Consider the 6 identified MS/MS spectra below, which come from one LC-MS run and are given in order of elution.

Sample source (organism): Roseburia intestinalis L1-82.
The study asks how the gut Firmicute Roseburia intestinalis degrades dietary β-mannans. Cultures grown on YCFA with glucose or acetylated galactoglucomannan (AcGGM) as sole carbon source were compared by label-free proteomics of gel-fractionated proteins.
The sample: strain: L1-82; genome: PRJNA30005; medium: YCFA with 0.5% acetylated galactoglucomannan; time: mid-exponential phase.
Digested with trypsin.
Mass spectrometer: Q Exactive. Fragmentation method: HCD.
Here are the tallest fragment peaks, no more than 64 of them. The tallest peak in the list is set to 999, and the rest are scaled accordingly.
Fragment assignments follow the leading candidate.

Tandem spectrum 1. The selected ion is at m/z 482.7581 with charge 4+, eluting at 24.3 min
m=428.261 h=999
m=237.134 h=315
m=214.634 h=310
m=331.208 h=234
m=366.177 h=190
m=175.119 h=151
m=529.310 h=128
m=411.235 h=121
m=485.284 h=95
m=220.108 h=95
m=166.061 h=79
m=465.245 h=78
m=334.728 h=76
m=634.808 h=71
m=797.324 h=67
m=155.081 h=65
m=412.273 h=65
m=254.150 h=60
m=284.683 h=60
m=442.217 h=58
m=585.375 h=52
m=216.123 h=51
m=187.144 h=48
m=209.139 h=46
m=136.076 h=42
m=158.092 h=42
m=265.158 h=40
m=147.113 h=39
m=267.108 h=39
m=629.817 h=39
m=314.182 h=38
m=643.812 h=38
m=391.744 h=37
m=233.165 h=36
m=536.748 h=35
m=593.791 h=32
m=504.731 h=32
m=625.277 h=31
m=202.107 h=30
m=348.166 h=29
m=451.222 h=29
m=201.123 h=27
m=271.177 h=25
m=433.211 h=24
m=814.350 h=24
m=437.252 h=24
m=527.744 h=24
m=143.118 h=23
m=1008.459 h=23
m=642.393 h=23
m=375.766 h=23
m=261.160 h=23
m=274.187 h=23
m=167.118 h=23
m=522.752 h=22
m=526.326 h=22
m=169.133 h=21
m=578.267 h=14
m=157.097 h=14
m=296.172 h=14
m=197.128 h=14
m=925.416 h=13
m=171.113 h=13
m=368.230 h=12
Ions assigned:
y1+	175.12
y2+	274.19
y3+	331.21
y4+	428.26
y4++	214.63
y5+	529.31
y5++	265.16
y6+	642.39
b2+	237.13
b3+	366.18
b4+	465.25
b5+	625.28
b7+	797.32
b8+	925.42
b9++	536.75
b11++	643.81
y1-NH3+	158.09
y3-NH3+	314.18
y4-NH3+	411.24
b3-H2O+	348.17
b9-H2O++	527.74
b11-H2O++	634.81
a2+	209.14
a4+	437.25
PG internal	155.08
GV internal	157.10
FL-CO internal	233.17
PGV internal	254.15
FL internal	261.16
HE internal	267.11
Sequence: VHEVC[+57.0215]GDKFLTITPGVR - very high
Monoisotopic mass: 1926.9986 Da

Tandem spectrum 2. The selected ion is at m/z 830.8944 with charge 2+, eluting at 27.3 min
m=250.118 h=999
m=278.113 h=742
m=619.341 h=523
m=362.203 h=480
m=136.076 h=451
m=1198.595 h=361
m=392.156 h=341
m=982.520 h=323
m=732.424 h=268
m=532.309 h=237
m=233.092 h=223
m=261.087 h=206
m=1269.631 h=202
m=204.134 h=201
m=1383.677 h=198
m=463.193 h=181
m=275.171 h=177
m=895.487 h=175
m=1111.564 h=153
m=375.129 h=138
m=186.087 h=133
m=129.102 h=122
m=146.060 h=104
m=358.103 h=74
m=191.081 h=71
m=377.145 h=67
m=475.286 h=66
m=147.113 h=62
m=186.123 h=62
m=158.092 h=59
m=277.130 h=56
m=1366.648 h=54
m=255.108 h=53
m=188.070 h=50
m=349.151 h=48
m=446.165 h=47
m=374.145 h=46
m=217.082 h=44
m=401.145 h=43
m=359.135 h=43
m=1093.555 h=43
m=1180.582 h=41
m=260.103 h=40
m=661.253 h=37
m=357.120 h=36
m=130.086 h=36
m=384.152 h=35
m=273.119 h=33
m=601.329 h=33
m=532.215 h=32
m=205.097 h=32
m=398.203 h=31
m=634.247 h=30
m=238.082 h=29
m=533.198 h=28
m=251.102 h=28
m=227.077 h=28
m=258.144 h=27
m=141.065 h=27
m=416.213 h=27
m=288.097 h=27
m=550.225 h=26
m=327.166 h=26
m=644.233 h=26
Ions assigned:
y1+	147.11
y2+	204.13
y3+	275.17
y4+	362.20
y5+	475.29
y6+	532.31
y7+	619.34
y8+	732.42
y9+	895.49
y10+	982.52
y11+	1111.56
y12+	1198.60
y13+	1269.63
y14+	1383.68
b2+	278.11
b3+	392.16
b4+	463.19
b5+	550.23
y1-H2O+	129.10
y1-NH3+	130.09
y2-H2O+	186.12
y3-NH3+	258.14
y7-H2O+	601.33
y11-H2O+	1093.56
y12-H2O+	1180.58
y14-NH3+	1366.65
b2-H2O+	260.10
b2-NH3+	261.09
b3-H2O+	374.15
b3-NH3+	375.13
b4-NH3+	446.17
b5-H2O+	532.22
b5-NH3+	533.20
b6-H2O+	661.25
a2+	250.12
NA-CO internal	158.09
NA internal	186.09
SE internal	217.08
SY-H2O internal	233.09
SY internal	251.10
NAS-H2O internal	255.11
NAS internal	273.12
YNA internal	349.15
Y immonium	136.08
Sequence: NYNASESYISGLSAGK - very high
Monoisotopic mass: 1659.7740 Da

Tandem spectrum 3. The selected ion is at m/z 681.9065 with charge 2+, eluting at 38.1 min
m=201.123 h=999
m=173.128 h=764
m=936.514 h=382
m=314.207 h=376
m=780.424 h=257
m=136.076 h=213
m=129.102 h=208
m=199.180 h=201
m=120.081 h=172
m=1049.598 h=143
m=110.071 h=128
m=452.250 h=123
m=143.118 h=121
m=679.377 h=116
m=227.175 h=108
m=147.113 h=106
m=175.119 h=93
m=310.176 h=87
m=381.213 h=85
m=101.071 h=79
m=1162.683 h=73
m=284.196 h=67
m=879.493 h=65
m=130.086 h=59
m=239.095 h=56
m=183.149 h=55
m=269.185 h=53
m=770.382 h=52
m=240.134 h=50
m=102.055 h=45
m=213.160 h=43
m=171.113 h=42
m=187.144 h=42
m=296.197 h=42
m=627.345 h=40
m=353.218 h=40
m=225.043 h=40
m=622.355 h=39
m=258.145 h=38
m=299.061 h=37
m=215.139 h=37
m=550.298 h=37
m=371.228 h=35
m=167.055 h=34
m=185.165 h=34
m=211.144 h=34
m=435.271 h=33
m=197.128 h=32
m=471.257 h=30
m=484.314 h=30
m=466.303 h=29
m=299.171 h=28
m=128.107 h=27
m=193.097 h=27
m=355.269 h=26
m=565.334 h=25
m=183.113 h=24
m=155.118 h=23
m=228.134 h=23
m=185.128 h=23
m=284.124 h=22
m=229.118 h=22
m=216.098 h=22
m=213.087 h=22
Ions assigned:
y1+	147.11
y2+	310.18
y3+	381.21
y4+	452.25
y5+	565.33
y6+	622.36
y7+	679.38
y8+	780.42
y9+	879.49
y10+	936.51
y11+	1049.60
y12+	1162.68
b2+	201.12
b3+	314.21
b5+	484.31
y1-H2O+	129.10
y1-NH3+	130.09
b2-H2O+	183.11
b3-H2O+	296.20
b5-H2O+	466.30
a2+	173.13
LG-CO internal	143.12
LG internal	171.11
IA internal	185.13
VL-CO internal	185.17
LL-CO internal	199.18
VL internal	213.16
TGG internal	216.10
LL internal	227.18
GGI internal	228.13
GVT-H2O internal	240.13
GVT internal	258.15
LLG internal	284.20
GGIA internal	299.17
LGVT internal	371.23
Y immonium	136.08
Sequence: TVLLGVTGGIAAYK - very high
Monoisotopic mass: 1361.7919 Da

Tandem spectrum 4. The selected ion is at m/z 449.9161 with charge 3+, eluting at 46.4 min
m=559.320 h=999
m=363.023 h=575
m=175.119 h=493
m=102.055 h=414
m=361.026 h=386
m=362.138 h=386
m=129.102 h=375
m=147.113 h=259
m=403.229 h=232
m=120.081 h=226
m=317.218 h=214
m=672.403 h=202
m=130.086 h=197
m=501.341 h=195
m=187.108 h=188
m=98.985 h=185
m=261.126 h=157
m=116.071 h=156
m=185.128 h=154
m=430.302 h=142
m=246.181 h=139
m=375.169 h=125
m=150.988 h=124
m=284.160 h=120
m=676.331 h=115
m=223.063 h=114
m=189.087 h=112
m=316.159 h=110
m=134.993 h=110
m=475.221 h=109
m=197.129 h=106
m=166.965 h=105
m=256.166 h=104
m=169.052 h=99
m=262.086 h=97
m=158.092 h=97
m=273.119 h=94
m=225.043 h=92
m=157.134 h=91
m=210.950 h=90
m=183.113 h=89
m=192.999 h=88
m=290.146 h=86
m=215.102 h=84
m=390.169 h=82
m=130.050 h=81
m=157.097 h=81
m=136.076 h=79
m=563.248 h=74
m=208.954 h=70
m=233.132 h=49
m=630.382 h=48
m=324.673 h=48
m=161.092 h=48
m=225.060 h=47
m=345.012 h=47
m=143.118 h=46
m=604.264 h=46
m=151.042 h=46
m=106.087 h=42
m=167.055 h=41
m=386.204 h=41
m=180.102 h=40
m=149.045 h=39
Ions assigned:
y1+	175.12
y2+	290.15
y3+	403.23
y5+	559.32
y6+	672.40
b2+	189.09
b5+	563.25
b6+	676.33
y1-NH3+	158.09
y2-NH3+	273.12
y3-NH3+	386.20
b3-H2O+	284.16
a2+	161.09
LM[+15.9949]N internal	375.17
Sequence: STLM[+15.9949]NIIGVLDR - very high
Monoisotopic mass: 1346.7228 Da
Probable second peptide in the scan: DVM[+15.9949]LEIEAIAVK (3+, m/z 449.58): y1+ 147.11, b2+ 215.10, y2+ 246.18, y3+ 317.22, b3+ 362.14, y4+ 430.30, b4+ 475.22, y5+ 501.34, b5+ 604.26, y6+ 630.38

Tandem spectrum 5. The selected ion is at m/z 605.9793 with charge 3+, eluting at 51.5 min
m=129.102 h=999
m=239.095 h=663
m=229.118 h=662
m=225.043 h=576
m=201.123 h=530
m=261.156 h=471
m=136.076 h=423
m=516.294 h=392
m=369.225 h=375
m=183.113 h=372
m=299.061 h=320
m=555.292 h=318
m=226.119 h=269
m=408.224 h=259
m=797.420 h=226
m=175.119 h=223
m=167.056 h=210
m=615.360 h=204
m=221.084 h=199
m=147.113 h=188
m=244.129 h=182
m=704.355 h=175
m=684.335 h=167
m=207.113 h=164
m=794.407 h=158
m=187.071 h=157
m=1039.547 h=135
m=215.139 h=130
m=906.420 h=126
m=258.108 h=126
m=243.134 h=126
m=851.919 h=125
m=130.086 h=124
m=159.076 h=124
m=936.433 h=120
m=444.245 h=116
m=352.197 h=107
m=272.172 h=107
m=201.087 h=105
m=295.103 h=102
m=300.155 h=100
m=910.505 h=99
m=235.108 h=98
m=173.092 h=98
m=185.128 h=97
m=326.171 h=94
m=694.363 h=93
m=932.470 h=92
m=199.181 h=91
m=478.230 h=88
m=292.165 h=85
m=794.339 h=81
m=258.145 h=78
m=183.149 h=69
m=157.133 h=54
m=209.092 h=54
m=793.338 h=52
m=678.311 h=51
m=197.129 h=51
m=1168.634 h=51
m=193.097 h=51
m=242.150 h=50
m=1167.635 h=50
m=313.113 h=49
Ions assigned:
y1+	147.11
y2+	261.16
y3+	408.22
y4+	555.29
y5+	684.34
y6+	797.42
y7+	910.51
y8+	1039.55
y9+	1167.64
y11++	694.36
y13++	794.41
y14++	851.92
b2+	229.12
b3+	300.16
b8+	906.42
y1-H2O+	129.10
y1-NH3+	130.09
y2-NH3+	244.13
a2+	201.12
AEG internal	258.11
EGYK internal	478.23
Y immonium	136.08
y9+ M+1	1168.63
Sequence: LDAEGYKEIIEFFNK - very high
Monoisotopic mass: 1814.9091 Da

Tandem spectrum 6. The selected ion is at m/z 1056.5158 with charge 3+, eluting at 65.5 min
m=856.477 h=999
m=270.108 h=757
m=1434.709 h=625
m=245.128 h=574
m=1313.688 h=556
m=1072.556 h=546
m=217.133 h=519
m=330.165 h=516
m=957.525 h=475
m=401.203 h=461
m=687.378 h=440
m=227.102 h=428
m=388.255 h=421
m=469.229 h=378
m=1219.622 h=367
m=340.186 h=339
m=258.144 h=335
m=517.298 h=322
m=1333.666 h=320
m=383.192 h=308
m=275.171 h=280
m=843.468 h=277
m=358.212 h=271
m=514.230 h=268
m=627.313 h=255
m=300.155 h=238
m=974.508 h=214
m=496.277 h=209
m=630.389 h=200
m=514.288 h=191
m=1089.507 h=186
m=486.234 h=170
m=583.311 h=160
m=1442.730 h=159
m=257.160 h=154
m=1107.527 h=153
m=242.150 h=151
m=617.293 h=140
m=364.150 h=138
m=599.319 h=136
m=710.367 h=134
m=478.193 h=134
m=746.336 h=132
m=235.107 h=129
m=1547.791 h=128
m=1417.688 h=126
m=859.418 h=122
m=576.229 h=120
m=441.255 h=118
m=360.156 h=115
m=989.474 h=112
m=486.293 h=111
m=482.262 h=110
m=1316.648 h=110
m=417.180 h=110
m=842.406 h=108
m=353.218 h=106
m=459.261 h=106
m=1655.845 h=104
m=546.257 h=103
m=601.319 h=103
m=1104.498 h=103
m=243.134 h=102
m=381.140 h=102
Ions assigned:
y2+	275.17
y3+	388.26
y4+	517.30
y7+	856.48
y8+	957.53
y9+	1072.56
y10+	1219.62
y11+	1333.67
y12+	1434.71
y13+	1547.79
b3+	330.17
b4+	401.20
b5+	514.29
b6+	601.32
b10+	1107.53
y2-H2O+	257.16
y2-NH3+	258.14
y11-NH3+	1316.65
y12-NH3+	1417.69
b4-H2O+	383.19
b5-H2O+	496.28
b6-H2O+	583.31
b8-H2O+	859.42
b10-H2O+	1089.51
a5+	486.29
PF-CO internal	217.13
EP internal	227.10
SF internal	235.11
IQ internal	242.15
PF internal	245.13
PGD internal	270.11
PEL internal	340.19
PFI internal	358.21
DPF internal	360.16
SFE internal	364.15
GDPF internal	417.18
PFIT internal	459.26
PELE internal	469.23
TNFD internal	478.19
PGDPF internal	514.23
PGDPFI internal	627.31
PELEIQ internal	710.37
Sequence: TLDALSFETEPGDPFITNFDTPELEIQK - very high
Monoisotopic mass: 3166.5234 Da
Probable second peptide in the scan: ELGVTPM[+15.9949]ATWVAGALGGVEPEIMGVGPVASTR (3+, m/z 1056.88): b2+ 243.13, b3+ 300.16, y7+ 687.38, y9+ 843.47, y10+ 974.51, y13+ 1313.69, y14+ 1442.73, y17+ 1655.85